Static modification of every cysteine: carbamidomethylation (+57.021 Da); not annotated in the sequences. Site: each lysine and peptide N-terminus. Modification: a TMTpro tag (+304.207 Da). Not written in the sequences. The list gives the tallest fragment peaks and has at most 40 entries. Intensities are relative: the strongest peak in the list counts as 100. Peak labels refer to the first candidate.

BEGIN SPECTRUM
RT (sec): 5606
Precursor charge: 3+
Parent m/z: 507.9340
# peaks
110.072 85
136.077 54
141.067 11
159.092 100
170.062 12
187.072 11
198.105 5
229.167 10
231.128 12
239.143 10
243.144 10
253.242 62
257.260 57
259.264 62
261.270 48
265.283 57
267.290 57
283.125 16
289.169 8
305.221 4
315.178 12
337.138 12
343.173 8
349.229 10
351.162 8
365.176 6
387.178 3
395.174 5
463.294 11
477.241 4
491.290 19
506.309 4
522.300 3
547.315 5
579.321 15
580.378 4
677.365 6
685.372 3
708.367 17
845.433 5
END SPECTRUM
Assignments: y4 = 522.300 | y5 = 579.321 | y6 = 708.367 | y7 = 845.433 | b1 = 491.290 | b2 = 677.365 | a1 = 463.294 | imm. H = 110.072 | imm. Y = 136.077 | imm. W = 159.092
Possible peptides: {"WWHEGALYR": 0.99}
Molecular formula: C67[13C]7H101N17[15N]2O16
Precursor error: -3.1 ppm
Share of listed intensity explained: 37%
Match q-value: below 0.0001
Observed mass: 1520.780 Da
Order not fixed by the main ion series: A6-R9

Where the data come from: Species: Cricetulus griseus. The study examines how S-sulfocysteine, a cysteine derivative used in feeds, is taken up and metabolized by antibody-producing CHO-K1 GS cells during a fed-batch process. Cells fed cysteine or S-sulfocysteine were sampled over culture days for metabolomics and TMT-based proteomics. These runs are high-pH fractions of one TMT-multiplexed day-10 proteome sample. The sample: run type: fraction series; strain: CHO-K1 GS; material: cells; extract: tryptic peptides, high pH reversed-phase fraction; fraction: fraction 4. Digested with trypsin. The data come from timsTOF Pro.